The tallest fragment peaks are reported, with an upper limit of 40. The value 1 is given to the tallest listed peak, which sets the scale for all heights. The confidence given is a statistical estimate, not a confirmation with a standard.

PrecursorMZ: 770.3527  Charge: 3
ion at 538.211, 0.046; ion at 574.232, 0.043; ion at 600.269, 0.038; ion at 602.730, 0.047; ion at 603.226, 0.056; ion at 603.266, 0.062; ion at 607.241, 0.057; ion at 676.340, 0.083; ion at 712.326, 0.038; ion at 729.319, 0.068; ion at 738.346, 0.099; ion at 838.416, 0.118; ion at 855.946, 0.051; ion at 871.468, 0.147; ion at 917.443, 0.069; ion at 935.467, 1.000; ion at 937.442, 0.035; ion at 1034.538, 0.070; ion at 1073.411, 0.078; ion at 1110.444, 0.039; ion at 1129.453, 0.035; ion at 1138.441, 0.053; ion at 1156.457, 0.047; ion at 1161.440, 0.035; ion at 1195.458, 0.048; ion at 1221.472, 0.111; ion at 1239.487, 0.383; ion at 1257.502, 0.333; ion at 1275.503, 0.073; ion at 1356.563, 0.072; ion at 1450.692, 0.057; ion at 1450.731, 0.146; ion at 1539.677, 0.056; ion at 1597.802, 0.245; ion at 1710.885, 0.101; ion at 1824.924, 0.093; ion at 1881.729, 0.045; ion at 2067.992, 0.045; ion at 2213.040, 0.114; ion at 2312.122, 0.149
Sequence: EDTFHVDDNTTVPVQM[Oxidation]MSVK
Confidence: low, 60%
Other contenders: EDTFHVDDNTTVPVQMM[Oxidation]SVK, very low, 30%
Neutral mass: 2308.036 Da
Ions assigned (best match): 935.467 y8, 1257.502 b11-H2O, 871.468 y8-CH4SO, 838.416 y7, 1073.411 b9, 1275.503 b11, 1356.563 b12-H2O, 1034.538 y9, 729.319 b6, 603.266 int PVQM[Oxidation]M, 1156.457 b10-H2O
Likely co-fragmented peptide: VGSNENIFVESQDHAGGPLNVK/3 at m/z 771.05, with 1450.731 y14, 1597.802 y15, 1710.885 y16, 1824.924 y17, 2067.992 y19

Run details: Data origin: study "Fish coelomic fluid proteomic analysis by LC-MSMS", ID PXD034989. Proteolysis was carried out with trypsin. MS used: timsTOF Pro.